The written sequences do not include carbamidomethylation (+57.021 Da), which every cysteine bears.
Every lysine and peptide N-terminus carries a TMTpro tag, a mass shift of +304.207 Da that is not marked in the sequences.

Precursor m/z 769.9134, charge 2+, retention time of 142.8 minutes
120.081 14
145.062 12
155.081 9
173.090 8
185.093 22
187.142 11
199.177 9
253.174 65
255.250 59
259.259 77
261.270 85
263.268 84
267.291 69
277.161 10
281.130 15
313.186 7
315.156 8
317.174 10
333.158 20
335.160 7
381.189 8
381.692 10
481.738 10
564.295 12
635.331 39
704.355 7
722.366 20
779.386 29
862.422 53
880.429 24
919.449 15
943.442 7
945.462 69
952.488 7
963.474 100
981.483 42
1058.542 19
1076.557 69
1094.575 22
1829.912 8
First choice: DGSASGTTLLEAL (0.99)
Chemical formula: C59[13C]7H112N14[15N]2O25
Calculated mass: 1537.8160 Da
Error: -2.4 ppm
Explained intensity: 36%
Backbone bonds with an ion: 7 of 12
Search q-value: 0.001
Termini: one end was not made by the enzyme
What each peak is: [(564.295, "b3"), (635.331, "b4"), (722.366, "b5"), (779.386, "b6"), (880.429, "b7"), (981.483, "b8"), (1094.575, "b9"), (704.355, "b5-H2O"), (862.422, "b7-H2O"), (963.474, "b8-H2O"), (1076.557, "b9-H2O")]

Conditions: The sample was prepared from Cricetulus griseus. Sample details: run type: fraction series; strain: CHO-K1 GS; material: cells; extract: tryptic peptides, high pH reversed-phase fraction; fraction: fraction 1. Protease used: trypsin. The measurements were made on timsTOF Pro.